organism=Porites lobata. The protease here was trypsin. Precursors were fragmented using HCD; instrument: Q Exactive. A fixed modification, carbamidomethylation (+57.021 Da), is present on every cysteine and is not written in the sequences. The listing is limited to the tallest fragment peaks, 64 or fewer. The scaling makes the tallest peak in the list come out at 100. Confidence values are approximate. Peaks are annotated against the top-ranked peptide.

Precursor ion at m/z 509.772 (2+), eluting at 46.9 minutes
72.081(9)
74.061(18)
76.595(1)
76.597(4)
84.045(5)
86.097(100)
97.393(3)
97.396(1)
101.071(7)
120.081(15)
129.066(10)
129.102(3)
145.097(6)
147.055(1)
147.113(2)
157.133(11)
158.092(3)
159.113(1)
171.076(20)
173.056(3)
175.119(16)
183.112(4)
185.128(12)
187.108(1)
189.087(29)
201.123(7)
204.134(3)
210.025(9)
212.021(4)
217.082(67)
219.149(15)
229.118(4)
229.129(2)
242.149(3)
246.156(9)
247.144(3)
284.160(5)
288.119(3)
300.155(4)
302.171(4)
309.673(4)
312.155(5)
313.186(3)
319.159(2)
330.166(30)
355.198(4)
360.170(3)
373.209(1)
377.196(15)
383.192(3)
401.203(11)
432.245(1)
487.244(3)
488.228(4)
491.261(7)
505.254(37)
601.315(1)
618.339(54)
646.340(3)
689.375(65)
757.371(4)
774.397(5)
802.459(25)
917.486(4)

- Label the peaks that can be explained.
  {"175.119": "y1 +R", "246.156": "y2 +A", "377.196": "y3 +M", "505.254": "y4 +Q", "618.339": "y5 +L", "309.673": "y5++", "689.375": "y6 +A", "802.459": "y7 +L", "917.486": "y8 +D", "217.082": "b2 +TD", "330.166": "b3 +L", "401.203": "b4 +A", "158.092": "y1-NH3", "229.129": "y2-NH3", "360.170": "y3-NH3", "487.244": "y4-H2O", "488.228": "y4-NH3", "601.315": "y5-NH3", "312.155": "b3-H2O", "383.192": "b4-H2O", "74.061": "a1", "189.087": "a2", "302.171": "a3", "373.209": "a4", "157.133": "int. LA-CO", "185.128": "int. LA", "201.123": "int. DL-CO", "229.118": "int. DL", "242.149": "int. LQ", "300.155": "int. DLA", "313.186": "int. ALQ", "84.045": "Imm-Q-NH3", "86.097": "Imm-L/I", "101.071": "Imm-Q"}

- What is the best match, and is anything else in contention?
  TDLALQMAR (99%)

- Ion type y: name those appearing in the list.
  y1, y2, y3, y4, y5, y6, y7 and y8.

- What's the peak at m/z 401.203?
  Ion: b4. m/z: 401.203. Corresponds to the first 4 residues (TDLA), charge 1+.